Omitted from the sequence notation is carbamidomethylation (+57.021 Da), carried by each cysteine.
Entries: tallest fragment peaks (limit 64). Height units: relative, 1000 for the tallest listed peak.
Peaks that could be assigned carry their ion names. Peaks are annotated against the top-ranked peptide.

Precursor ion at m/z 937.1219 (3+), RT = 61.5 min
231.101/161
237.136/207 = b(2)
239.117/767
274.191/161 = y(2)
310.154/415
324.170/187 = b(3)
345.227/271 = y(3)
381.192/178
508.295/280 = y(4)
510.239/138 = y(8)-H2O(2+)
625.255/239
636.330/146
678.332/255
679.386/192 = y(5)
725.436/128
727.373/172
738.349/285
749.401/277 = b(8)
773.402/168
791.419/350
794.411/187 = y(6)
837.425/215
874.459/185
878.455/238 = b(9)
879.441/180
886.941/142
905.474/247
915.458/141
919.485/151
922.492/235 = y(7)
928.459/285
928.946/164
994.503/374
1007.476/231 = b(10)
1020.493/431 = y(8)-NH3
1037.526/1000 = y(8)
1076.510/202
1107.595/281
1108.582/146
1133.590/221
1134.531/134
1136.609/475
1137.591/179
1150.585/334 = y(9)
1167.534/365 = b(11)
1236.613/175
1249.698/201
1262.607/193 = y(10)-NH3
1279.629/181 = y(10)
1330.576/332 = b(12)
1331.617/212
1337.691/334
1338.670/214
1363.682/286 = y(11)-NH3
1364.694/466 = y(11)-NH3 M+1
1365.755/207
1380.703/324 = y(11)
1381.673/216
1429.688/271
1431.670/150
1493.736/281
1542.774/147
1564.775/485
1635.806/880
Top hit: VHSPSGALEECYVTEIDQDK(+43.01)YAVR
Match probability: 90%
Calculated mass: 2808.3025 Da; Precursor error: +14.7 ppm; Matched intensity: 38%; Cleavages seen: 17 of 23; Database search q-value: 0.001; Measured neutral mass: 2808.344 Da

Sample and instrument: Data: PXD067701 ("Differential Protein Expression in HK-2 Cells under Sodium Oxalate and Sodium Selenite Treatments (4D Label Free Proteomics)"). The sample was taken from Homo sapiens. Conditions of this sample: strain: HK-2; material: cells. The digestion used trypsin. The instrument was Q Exactive, and the fragmentation method was HCD.